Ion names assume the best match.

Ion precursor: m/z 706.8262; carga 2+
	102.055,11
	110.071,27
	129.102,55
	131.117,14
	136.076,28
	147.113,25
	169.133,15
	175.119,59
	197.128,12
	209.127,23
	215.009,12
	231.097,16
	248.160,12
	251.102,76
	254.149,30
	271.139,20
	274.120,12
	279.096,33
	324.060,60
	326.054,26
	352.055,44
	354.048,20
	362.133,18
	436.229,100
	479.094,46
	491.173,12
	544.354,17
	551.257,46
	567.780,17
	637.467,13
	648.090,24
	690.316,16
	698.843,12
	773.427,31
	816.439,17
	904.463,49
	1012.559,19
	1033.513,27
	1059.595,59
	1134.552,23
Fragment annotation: {"175.119": "y1+ +R", "544.354": "y4+ +LQK", "773.427": "y6+ +ND", "904.463": "y7+ +M", "1033.513": "y8+ +E", "1134.552": "y9+ +T", "567.780": "y9++", "279.096": "b2+ +DY", "362.133": "b3-H2O+", "491.173": "b4-H2O+", "251.102": "a2+", "102.055": "imm E", "136.076": "imm Y"}
Possible sequences: {"DYTEMNDLQKR": "99%"}
Molecular formula: C58H93N17O22S
Error: -1.6 ppm
Bonds covered: 6 of 10
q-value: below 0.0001
Source protein: Glutathione peroxidase 1 (Gpx1, P04041)
Taxon: Rattus norvegicus
Order taken from the database: D1-Y2, N6-D7, L8-K10

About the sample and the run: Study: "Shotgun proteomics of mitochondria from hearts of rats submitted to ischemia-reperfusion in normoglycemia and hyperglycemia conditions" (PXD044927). Sample organism: Rattus norvegicus. The sample: material: cardiac mitochondria; treatment: ex vivo ischemia-reperfusion; medium: hyperglycemic Krebs-Henseleit buffer. Protease: trypsin. For these measurements the instrument was Q Exactive HF.